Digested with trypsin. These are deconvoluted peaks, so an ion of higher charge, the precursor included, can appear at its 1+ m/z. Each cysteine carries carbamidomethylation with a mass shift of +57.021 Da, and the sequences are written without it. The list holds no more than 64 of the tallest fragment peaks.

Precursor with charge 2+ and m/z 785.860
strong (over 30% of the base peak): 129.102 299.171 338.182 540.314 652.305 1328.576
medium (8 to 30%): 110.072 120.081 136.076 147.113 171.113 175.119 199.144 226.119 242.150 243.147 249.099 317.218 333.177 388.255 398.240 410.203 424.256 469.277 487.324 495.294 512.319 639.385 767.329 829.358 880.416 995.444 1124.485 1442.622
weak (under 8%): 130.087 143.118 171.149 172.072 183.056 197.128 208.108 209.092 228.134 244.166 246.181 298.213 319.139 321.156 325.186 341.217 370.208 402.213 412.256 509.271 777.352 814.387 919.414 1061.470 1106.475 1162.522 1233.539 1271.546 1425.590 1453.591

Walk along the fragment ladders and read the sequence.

The precursor is at m/z 785.860, its charge is 2+, and its neutral mass is 1569.705 Da.

Start at 19.018 (water plus a proton) and follow the y series from the C-terminus:
y1 175.119: +156.101 = R
y2 338.182: +163.063 = Y
y ion 652.305: +314.123 = a gap (could be Q + W, in either order)
y ion 767.329: +115.024 = D
y ion 880.416: +113.087 = L/I
y ion 995.444: +115.028 = D
y ion 1124.485: +129.041 = E
y ion 1271.546: +147.061 = F
y ion 1328.576: +57.030 = G
y ion 1442.622: +114.046 = N
Difference between MH+ and the last y ion: 128.09 = K

The b ions, taken from the N-terminus, build up from a proton (1.007):
b2 243.147: +242.140 = a gap (could be E + L/I, or K + N, in either order)
b ion 919.414: +676.267 = an unassigned stretch
b ion 1233.539: +314.125 = a gap (could be Q + W, in either order)
From the final b ion to the whole peptide (MH+ minus water): 319.16 = a gap (could be R + Y, in either order)

Together the steps give KNGFEDLD{314.125}YR, with each open stretch written as its mass. L stands for leucine or isoleucine, which have the same mass.

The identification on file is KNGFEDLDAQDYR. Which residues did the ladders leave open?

AQD weighs 314.123, for the gap of 314.125.
Total: 1569.706 Da calculated, 1569.705 Da from the precursor.

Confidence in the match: very strong
Marked peaks:
mz,ion
120.081,immonium F
136.076,immonium Y
172.072,internal NG
175.119,y1+
226.119,b2-NH3+
243.147,b2+
319.139,internal NGF
321.156,y2-NH3+
338.182,y2+
652.305,y5+
767.329,y6+
777.352,prec-NH3++
880.416,y7+
919.414,b8+
995.444,y8+
1106.475,y9-H2O+
1124.485,y9+
1233.539,b11+
1271.546,y10+
1328.576,y11+
1425.590,y12-NH3+
1442.622,y12+